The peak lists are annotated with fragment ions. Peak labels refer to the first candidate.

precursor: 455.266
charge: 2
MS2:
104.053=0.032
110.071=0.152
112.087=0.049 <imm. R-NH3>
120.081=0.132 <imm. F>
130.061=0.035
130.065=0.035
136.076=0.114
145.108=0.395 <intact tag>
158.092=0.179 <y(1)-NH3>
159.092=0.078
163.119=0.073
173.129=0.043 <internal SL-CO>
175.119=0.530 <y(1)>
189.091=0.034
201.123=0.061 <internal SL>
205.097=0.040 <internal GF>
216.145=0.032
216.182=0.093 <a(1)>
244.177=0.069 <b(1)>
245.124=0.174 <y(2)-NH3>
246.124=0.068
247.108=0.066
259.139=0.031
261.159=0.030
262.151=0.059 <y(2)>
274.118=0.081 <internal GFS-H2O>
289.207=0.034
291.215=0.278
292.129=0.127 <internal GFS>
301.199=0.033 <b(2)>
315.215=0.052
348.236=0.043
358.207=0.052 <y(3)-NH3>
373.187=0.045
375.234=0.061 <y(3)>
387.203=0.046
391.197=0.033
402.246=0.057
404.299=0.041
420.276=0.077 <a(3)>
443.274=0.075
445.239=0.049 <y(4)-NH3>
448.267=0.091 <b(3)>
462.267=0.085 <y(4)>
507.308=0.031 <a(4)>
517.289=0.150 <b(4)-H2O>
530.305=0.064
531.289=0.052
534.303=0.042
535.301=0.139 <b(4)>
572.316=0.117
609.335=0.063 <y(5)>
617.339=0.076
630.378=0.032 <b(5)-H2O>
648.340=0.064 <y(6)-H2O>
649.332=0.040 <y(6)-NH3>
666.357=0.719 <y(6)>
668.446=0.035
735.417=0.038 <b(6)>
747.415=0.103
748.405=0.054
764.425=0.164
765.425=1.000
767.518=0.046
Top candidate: (itraq4)-VGFSLSR
Probability correct: 0.99
Modified residues: an iTRAQ 4-plex tag on the N-terminus
Theoretical neutral mass: 908.5202 Da
Explained intensity: 54%
Bonds covered: 6 of 6
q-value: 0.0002
Precursor neutral mass: 908.517 Da
Stretches of unproven order: none

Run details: The sample was prepared from Mus musculus. Proteins were digested with trypsin. The data come from Q Exactive.